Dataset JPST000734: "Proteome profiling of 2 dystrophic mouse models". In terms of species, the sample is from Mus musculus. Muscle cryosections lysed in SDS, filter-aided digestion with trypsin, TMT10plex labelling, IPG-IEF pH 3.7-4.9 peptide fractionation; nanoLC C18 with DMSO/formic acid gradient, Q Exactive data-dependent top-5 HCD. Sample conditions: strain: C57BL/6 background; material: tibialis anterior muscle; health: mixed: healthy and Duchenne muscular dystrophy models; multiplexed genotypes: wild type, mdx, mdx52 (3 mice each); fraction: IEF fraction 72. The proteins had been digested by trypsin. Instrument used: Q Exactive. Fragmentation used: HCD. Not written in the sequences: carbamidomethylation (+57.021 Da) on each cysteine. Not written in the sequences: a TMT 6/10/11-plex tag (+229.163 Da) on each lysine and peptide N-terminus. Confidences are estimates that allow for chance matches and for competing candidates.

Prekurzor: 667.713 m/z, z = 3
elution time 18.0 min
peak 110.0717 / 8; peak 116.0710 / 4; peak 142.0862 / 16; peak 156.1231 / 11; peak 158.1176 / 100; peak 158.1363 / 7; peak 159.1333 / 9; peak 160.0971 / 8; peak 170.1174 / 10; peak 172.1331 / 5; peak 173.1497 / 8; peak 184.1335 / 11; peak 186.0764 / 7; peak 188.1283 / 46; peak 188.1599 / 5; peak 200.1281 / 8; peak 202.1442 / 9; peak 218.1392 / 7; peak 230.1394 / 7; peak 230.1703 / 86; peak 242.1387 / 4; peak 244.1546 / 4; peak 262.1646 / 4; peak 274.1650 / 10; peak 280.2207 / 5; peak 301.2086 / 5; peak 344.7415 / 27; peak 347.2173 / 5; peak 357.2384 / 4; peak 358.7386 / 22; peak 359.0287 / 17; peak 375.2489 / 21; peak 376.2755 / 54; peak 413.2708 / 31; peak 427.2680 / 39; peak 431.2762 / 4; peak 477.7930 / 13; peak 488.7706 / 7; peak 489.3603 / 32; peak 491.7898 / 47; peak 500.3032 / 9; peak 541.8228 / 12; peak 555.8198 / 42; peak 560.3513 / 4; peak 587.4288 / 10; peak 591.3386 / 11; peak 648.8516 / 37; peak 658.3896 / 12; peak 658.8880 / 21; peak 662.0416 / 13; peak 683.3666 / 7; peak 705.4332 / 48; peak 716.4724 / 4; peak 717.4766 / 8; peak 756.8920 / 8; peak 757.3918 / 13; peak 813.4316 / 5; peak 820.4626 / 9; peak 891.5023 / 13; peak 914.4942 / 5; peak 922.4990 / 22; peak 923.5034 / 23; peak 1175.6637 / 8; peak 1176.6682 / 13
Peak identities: 376.2755 is y1; 489.3603 is y2; 705.4332 is y4; 820.4626 is y5; 891.5023 is y6; 587.4288 is b1; 716.4724 is b2; 358.7386 is b2 2+; 427.2680 is b3 2+; 491.7898 is b4 2+; 555.8198 is b5 2+; 591.3386 is b6 2+; 648.8516 is b7 2+; 756.8920 is b9 2+; 813.4316 is b10 2+; 683.3666 is b8-H2O 2+; 662.0416 is precursor-NH3 3+; 110.0717 is H immonium; 230.1703 is tag ion; 757.3918 is b9 2+ isotope
Top hit: KEHEQADSEIK (firm)
Mods: only the fixed ones; Elemental formula: C78[13C]12H148N19[15N]3O28; Monoisotopic mass: 2000.1147 Da; Share of listed intensity explained: 47%; Taxon: Mus musculus; Measured neutral mass: 2000.117 Da; Residues the ladder does not order: S8-E9